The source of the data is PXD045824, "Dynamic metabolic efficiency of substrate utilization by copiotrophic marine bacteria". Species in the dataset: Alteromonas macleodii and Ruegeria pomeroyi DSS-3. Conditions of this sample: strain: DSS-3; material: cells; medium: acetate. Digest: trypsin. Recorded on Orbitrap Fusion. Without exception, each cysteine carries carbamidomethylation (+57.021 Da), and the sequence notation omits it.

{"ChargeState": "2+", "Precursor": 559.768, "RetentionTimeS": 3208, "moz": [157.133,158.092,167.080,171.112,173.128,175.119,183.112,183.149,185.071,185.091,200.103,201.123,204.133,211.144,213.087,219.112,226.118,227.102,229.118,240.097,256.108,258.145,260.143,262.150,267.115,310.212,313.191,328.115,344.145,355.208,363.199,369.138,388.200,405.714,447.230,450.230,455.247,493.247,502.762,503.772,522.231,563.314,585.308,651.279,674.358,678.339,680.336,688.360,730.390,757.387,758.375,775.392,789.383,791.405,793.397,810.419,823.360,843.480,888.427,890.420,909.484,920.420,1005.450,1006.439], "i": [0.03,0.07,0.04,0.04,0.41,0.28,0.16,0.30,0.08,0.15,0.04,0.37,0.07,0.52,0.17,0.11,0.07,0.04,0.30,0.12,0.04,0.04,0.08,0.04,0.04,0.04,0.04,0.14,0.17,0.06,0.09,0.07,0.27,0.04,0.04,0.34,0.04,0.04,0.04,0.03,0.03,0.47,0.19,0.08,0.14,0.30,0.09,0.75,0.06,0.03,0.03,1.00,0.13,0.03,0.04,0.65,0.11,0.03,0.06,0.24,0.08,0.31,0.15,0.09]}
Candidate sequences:
1. LDDPDLSSTR, 99%
Modifications: none | Elemental formula: C45H75N13O20 | Matched intensity: 45% | Source protein: Lipoprotein, putative (SPO1320, Q5LTU2) | Species: Ruegeria pomeroyi | Precursor neutral mass: 1117.521 Da
Peak identities: 158.092 -> y1-17; 175.119 -> y1; 185.091 -> internal-DP-28; 201.123 -> a2; 213.087 -> internal-DP; 229.118 -> b2; 328.115 -> internal-DDP; 344.145 -> b3; 363.199 -> y3; 388.200 -> y7^2; 450.230 -> y4; 563.314 -> y5; 678.339 -> y6; 757.387 -> y7-18; 775.392 -> y7; 890.420 -> y8; 1005.450 -> y9
Probably mixed in: PLVPQPQNAR (2+), giving 211.144 -> b2; 310.212 -> b3; 585.308 -> y5; 810.419 -> y7; 909.484 -> y8